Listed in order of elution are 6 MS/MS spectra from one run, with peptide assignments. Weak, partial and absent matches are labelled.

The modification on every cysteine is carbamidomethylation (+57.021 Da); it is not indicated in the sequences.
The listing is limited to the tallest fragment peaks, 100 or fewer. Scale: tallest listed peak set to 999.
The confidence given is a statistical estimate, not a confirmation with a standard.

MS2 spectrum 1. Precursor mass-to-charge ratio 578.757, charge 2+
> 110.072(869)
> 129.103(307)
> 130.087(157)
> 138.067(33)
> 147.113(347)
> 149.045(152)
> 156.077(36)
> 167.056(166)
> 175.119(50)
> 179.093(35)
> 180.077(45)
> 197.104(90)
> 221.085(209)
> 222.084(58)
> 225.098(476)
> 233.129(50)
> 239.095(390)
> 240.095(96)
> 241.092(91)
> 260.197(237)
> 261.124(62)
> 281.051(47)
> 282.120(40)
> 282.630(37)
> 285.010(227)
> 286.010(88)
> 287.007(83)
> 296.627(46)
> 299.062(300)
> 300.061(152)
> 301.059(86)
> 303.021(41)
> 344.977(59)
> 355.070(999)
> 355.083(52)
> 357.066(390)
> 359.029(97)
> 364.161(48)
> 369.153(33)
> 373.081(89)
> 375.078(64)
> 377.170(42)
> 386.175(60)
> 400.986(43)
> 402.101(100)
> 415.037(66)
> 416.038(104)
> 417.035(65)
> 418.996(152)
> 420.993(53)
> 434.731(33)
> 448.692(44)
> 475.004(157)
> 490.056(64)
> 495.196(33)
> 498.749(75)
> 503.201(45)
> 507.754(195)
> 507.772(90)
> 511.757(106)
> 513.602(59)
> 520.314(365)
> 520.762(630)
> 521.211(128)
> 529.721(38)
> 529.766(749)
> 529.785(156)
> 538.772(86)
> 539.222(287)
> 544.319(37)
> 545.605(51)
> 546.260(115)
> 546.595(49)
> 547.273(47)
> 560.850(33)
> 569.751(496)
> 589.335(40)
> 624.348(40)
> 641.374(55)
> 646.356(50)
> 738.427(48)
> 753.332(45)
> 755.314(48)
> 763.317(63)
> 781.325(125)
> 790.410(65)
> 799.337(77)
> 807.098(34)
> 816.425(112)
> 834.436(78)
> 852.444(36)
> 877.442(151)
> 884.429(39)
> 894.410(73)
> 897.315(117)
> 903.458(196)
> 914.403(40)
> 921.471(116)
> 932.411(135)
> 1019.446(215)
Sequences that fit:
  HSGSTS[+79.9663]PYLK (prob. 0.85)
  HSGST[+79.9663]SPYLK (prob. 0.10)
Positional isomers that this scan does not fully resolve.
Protein match: Serine/arginine repetitive matrix protein 2 (Srrm2, Q8BTI8)
Ion assignments (top candidate):
m/z 110.072: imm H
m/z 129.103: y1-H2O
m/z 130.087: y1-NH3
m/z 147.113: y1
m/z 197.104: a2
m/z 225.098: b2
m/z 260.197: y2
m/z 282.120: b3
m/z 369.153: b4
m/z 520.314: y4
m/z 529.766: precursor-H3PO4++
m/z 539.222: b6-H3PO4
m/z 569.751: precursor-H2O++
m/z 589.335: y5-H3PO4
m/z 799.337: b8-H3PO4
m/z 834.436: y8-H3PO4
m/z 897.315: b8
m/z 914.403: y8-H2O
m/z 921.471: y9-H3PO4
m/z 932.411: y8
m/z 1019.446: y9

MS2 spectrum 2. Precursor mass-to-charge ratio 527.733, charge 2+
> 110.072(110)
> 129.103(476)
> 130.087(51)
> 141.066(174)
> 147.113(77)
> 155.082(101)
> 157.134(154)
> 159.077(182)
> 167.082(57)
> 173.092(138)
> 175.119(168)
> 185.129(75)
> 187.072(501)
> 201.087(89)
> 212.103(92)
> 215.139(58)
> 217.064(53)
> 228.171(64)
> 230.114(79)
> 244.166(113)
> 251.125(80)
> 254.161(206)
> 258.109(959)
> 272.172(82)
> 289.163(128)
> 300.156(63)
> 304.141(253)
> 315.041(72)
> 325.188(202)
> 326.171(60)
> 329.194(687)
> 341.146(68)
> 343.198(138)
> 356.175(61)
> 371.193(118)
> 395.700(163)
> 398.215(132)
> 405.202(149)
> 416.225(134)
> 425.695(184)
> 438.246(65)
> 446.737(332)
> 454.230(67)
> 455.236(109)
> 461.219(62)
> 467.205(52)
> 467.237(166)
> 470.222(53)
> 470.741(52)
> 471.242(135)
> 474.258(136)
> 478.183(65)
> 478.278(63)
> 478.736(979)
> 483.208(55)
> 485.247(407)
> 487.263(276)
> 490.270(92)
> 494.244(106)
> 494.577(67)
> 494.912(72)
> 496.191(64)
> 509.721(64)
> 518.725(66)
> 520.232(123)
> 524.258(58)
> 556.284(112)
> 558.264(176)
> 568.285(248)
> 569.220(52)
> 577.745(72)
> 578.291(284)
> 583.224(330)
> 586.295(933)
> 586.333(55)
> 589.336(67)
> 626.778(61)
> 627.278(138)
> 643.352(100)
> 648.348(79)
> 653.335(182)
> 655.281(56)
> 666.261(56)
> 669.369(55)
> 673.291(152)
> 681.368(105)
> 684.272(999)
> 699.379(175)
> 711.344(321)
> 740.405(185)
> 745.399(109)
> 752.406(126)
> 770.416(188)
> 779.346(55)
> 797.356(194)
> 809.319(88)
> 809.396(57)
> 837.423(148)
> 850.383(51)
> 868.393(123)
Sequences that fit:
  ADALTSS[+79.9663]PGR (prob. 0.98)
Protein match: DNA replication licensing factor MCM2 (Mcm2, P97310)
Ion assignments:
m/z 155.082: internal PG
m/z 157.134: internal AL-CO
m/z 159.077: a2
m/z 175.119: y1
m/z 185.129: internal AL
m/z 187.072: b2
m/z 215.139: internal LT
m/z 230.114: a3
m/z 258.109: b3
m/z 300.156: internal DAL
m/z 329.194: y3
m/z 343.198: a4
m/z 371.193: b4
m/z 398.215: y4-H3PO4
m/z 425.695: y8-H2O++
m/z 454.230: b5-H2O
m/z 478.183: y4-H2O
m/z 483.208: y9-H2O++
m/z 485.247: y5-H3PO4
m/z 496.191: y4
m/z 518.725: precursor-H2O++
m/z 583.224: y5
m/z 586.295: y6-H3PO4
m/z 666.261: y6-H2O
m/z 684.272: y6
m/z 699.379: y7-H3PO4
m/z 770.416: y8-H3PO4
m/z 779.346: y7-H2O
m/z 797.356: y7
m/z 850.383: y8-H2O
m/z 868.393: y8

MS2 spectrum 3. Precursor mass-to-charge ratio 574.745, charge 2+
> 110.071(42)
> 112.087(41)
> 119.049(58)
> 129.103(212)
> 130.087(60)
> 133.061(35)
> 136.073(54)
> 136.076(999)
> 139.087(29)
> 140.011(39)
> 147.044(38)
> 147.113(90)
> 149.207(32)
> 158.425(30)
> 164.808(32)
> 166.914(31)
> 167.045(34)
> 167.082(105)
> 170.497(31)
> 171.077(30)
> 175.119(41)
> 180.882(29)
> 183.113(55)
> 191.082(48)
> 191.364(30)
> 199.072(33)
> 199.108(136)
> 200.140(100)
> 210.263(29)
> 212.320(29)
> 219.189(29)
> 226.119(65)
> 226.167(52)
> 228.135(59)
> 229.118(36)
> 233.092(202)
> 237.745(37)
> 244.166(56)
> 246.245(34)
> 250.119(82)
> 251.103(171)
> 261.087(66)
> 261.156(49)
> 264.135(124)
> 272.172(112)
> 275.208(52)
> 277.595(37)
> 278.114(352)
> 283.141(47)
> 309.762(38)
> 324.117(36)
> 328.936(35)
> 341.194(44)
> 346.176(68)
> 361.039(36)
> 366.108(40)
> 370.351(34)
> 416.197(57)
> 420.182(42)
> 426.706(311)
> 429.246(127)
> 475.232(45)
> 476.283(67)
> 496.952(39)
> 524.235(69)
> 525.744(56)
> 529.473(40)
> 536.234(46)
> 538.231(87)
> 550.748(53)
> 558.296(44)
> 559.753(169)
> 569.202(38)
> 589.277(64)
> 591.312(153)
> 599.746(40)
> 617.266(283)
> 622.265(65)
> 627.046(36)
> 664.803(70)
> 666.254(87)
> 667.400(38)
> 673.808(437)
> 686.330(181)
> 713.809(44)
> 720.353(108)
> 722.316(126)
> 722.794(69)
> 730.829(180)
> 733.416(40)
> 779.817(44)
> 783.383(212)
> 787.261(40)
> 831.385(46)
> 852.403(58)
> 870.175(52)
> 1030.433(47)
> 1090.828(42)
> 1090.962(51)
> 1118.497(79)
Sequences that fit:
  TPS[+79.9663]PPCPANK (prob. 0.99)
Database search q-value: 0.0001; Protein match: Inner centromere protein (Incenp, Q9WU62)
Ion assignments:
m/z 129.103: y1-H2O
m/z 130.087: y1-NH3
m/z 147.113: y1
m/z 199.108: b2
m/z 261.156: y2
m/z 366.108: b3
m/z 426.706: y8-H3PO4++
m/z 429.246: y4
m/z 475.232: y9-H3PO4++
m/z 589.277: y5
m/z 622.265: b6-H3PO4
m/z 686.330: y6
m/z 783.383: y7
m/z 852.403: y8-H3PO4

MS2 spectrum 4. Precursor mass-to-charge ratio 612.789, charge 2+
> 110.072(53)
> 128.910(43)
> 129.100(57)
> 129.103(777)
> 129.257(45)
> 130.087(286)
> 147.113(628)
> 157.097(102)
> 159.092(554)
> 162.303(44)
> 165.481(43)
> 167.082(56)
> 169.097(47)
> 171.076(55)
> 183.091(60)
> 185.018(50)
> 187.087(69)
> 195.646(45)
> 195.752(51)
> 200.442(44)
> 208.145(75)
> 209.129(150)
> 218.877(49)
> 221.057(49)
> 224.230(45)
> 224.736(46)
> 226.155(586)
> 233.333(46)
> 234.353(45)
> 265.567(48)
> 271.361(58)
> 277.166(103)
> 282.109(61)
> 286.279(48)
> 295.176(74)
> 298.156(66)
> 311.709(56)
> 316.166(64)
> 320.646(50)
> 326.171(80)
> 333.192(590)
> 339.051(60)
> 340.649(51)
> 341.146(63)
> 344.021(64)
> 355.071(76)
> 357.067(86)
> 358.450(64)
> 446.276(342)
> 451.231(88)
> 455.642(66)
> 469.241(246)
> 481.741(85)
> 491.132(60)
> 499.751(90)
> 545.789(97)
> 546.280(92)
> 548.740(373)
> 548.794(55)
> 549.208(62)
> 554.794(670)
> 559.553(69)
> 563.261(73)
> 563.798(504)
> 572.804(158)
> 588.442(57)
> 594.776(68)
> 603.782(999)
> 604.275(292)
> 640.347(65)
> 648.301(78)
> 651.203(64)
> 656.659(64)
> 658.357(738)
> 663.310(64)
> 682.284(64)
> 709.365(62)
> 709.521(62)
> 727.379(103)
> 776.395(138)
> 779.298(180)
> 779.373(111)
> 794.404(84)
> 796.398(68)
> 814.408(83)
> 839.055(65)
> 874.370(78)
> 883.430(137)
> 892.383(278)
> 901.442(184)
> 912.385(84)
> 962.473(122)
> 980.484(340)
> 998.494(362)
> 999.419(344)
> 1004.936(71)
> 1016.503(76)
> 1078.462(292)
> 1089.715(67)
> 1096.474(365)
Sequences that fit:
  KPSSS[+79.9663]PDLWK (prob. 0.85)
  KPSS[+79.9663]SPDLWK (prob. 0.10)
Positional isomers that this scan does not fully resolve.
Protein match: Chromosome alignment-maintaining phosphoprotein 1 (Champ1, Q8K327)
Ion assignments (top candidate):
m/z 129.103: y1-H2O
m/z 130.087: y1-NH3
m/z 147.113: y1
m/z 159.092: imm W
m/z 208.145: b2-H2O
m/z 209.129: b2-NH3
m/z 226.155: b2
m/z 295.176: b3-H2O
m/z 316.166: y2-NH3
m/z 326.171: internal PDL
m/z 333.192: y2
m/z 446.276: y3
m/z 469.241: b5-H3PO4
m/z 499.751: y9-H3PO4++
m/z 548.740: y9++
m/z 549.208: b5-H2O
m/z 563.798: precursor-H3PO4++
m/z 603.782: precursor-H2O++
m/z 604.275: precursor-NH3++
m/z 640.347: y5-H2O
m/z 651.203: internal PSSS[+79.9663]PD
m/z 658.357: y5
m/z 727.379: y6-H3PO4
m/z 779.298: b7
m/z 794.404: b8-H3PO4
m/z 814.408: y7-H3PO4
m/z 874.370: b8-H2O
m/z 892.383: b8
m/z 901.442: y8-H3PO4
m/z 912.385: y7
m/z 980.484: b9-H3PO4
m/z 998.494: y9-H3PO4
m/z 999.419: y8
m/z 1078.462: b9
m/z 1096.474: y9

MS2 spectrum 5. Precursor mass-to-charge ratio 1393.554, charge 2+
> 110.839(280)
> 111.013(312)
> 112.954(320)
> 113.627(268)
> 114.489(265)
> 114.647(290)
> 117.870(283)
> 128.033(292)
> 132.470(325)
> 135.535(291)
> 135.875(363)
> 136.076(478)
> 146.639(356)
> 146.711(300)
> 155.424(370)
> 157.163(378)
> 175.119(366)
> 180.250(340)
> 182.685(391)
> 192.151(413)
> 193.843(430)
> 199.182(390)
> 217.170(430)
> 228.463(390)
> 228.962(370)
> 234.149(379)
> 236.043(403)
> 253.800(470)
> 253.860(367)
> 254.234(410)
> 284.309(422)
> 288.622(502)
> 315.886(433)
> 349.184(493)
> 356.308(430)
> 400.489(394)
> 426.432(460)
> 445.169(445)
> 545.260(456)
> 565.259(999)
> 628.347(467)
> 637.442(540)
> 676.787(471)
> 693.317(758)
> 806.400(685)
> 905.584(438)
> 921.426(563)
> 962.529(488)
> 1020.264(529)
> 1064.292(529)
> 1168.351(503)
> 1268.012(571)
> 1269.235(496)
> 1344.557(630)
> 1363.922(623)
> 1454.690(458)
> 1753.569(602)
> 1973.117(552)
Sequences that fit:
  YLEAANS[+79.9663]EEEYNEENDIQSESSR (prob. 0.55)
  YLEAANSEEEY[+79.9663]NEENDIQSESSR (prob. 0.30)
Positional isomers that this scan does not fully resolve.
Ion assignments (top candidate):
m/z 136.076: imm Y
m/z 175.119: y1
m/z 349.184: y3
m/z 565.259: y5
m/z 693.317: y6
m/z 806.400: y7
m/z 921.426: y8
m/z 1344.557: precursor-H3PO4++

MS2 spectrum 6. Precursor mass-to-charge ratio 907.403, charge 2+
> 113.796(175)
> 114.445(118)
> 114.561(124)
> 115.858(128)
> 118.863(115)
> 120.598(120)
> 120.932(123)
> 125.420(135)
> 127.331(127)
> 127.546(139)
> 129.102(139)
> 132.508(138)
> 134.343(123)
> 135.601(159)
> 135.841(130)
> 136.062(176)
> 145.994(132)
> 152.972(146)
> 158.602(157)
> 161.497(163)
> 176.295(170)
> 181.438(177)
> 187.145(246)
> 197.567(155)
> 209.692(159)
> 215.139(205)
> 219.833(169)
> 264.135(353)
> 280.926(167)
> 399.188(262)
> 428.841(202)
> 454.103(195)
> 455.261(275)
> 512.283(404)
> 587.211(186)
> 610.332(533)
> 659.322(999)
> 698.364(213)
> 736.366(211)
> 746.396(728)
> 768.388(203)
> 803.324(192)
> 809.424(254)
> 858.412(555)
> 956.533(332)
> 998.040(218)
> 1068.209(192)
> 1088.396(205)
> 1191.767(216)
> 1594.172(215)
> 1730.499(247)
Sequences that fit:
  TLS[+79.9663]DPPS[+79.9663]PLPHGPPNK (prob. 0.80)
  T[+79.9663]LSDPPS[+79.9663]PLPHGPPNK (prob. 0.05)
Positional isomers that this scan does not fully resolve.
Protein match: Arf-GAP with SH3 domain, ANK repeat and PH domain-containing protein 1 (Asap1, Q9QWY8)
Ion assignments (top candidate):
m/z 129.102: y1-H2O
m/z 187.145: a2
m/z 215.139: b2
m/z 399.188: b4-H3PO4
m/z 455.261: y4
m/z 512.283: y5
m/z 610.332: y12-H3PO4++
m/z 659.322: y12++
m/z 746.396: y7
m/z 858.412: precursor-H3PO4++
m/z 956.533: y9

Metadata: Sample: Mus musculus. Recorded for this sample: material: cerebellar neural progenitor cells (primary culture); extract: phosphopeptides. The enzyme used for digestion was trypsin. The mass spectrometer was LTQ Orbitrap Elite.